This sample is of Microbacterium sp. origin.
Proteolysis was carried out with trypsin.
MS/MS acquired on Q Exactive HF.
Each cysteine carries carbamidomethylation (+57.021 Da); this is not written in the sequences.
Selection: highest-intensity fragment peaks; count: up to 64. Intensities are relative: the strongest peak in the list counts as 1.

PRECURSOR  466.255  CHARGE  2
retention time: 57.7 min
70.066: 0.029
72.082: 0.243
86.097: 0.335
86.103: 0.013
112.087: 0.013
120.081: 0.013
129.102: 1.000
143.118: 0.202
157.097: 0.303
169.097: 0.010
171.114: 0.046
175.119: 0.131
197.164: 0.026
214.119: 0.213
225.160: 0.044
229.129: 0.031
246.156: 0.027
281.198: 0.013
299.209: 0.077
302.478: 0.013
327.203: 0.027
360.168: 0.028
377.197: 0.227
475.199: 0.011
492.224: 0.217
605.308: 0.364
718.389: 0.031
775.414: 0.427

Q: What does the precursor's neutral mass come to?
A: The calculation (m/z − 1.00728) × 2 returns 930.495 Da.

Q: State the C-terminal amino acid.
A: Arginine, R.

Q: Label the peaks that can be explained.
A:
ion	m/z
imm(V)	72.082
imm(L/I)	86.097
imm(R-NH3)	112.087
a2	129.102
internal GL-CO	143.118
b2	157.097
internal GL	171.114
y1	175.119
b3	214.119
y2-NH3	229.129
y2	246.156
a4	299.209
b4	327.203
y3-NH3	360.168
y3	377.197
y4-NH3	475.199
y4	492.224
y5	605.308
y6	718.389
y7	775.414

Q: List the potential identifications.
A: {"GVGLLDMAR": "99%"}